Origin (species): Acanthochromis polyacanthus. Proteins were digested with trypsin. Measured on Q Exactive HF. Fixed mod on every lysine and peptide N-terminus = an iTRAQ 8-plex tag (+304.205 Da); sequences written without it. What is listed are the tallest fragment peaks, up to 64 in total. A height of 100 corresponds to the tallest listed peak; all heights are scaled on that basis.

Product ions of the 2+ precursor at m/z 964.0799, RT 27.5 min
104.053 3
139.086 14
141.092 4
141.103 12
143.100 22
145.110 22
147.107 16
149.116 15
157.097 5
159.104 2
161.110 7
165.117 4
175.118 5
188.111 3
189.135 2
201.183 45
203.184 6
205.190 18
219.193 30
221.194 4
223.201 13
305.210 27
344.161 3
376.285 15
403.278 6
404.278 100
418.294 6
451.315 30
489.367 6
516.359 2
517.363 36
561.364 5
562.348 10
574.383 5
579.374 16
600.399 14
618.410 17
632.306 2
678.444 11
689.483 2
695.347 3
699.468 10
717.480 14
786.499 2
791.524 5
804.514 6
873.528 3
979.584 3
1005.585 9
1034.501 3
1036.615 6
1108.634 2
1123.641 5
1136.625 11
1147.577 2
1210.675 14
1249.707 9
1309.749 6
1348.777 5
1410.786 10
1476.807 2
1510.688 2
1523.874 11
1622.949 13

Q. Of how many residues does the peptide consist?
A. 13 residues long.

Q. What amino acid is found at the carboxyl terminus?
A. The residue is lysine (K).

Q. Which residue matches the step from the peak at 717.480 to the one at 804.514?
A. They sit 87.034 apart, and that matches serine (S) (residue mass 87.032).

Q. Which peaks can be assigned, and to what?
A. 451.315 y1 +K, 579.374 y2 +Q, 678.444 y3 +V, 791.524 y4 +L, 979.584 y6 +GM, 1036.615 y7 +G, 1123.641 y8 +S, 1210.675 y9 +S, 1309.749 y10 +V, 1410.786 y11 +T, 1523.874 y12 +I, 404.278 b1 +V, 517.363 b2 +I, 618.410 b3 +T, 717.480 b4 +V, 804.514 b5 +S, 1005.585 b8 +SGG, 1136.625 b9 +M, 1249.707 b10 +L, 1348.777 b11 +V, 561.364 y2-H2O, 562.348 y2-NH3, 600.399 b3-H2O, 699.468 b4-H2O, 786.499 b5-H2O, 873.528 b6-H2O, 376.285 a1, 489.367 a2, 689.483 a4, 1108.634 a9, 104.053 imm M, 305.210 tag ion

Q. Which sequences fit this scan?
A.
1. VITVSSGGMLVQK (prob. 99%)

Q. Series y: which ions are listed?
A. y1, y2, y3, y4, y6, y7, y8, y9, y10, y11 and y12.